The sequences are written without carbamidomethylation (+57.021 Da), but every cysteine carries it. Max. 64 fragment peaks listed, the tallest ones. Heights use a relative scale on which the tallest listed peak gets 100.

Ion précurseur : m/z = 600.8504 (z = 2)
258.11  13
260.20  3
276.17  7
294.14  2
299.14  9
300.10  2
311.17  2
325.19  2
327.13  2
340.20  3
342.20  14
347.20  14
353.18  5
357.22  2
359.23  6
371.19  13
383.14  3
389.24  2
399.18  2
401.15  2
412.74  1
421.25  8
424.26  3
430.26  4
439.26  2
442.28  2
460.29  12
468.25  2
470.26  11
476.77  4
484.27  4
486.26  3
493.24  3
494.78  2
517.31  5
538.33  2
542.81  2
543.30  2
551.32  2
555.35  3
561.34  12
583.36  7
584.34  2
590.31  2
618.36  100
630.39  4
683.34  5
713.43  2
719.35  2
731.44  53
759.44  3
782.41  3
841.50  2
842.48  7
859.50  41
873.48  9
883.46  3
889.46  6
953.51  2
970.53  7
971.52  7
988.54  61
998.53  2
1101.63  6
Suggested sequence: VLEQLGTLATR
How sure: 99%
Next best: none in contention
Modifications: none | Calculated monoisotopic mass: 1199.6874 Da | Precursor error: -0.9 ppm | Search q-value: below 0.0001 | Measured neutral mass: 1199.686 Da | Order not fixed by the main ion series: T10-R11
Annotated peaks: [(258.11, "int. EQ"), (276.17, "y2"), (342.20, "b3"), (347.20, "y3"), (353.18, "int. LEQ-H2O"), (357.22, "y7-H2O++"), (371.19, "int. LEQ"), (421.25, "y8-H2O++"), (430.26, "y8++"), (442.28, "y4-H2O"), (460.29, "y4"), (470.26, "b4"), (484.27, "int. LEQL"), (486.26, "y9-NH3++"), (494.78, "y9++"), (542.81, "y10-NH3++"), (551.32, "y10++"), (561.34, "y5"), (618.36, "y6"), (713.43, "y7-H2O"), (731.44, "y7"), (842.48, "y8-NH3"), (859.50, "y8"), (970.53, "y9-H2O"), (971.52, "y9-NH3"), (988.54, "y9"), (1101.63, "y10")]
Apparently also in the isolation window: YYNELSAALR, charge 2, m/z 600.31; its peaks: b2 327.13, y5 517.31, y6 630.39, y7 759.44, y8 873.48

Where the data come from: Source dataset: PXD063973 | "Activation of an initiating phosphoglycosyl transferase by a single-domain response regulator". The sample is from Myxococcus xanthus DK 1622. Experimental condition: strain: DK1622 background; material: cells. Proteolysis: trypsin. MS2 spectra: HCD, acquired on Orbitrap Exploris 480.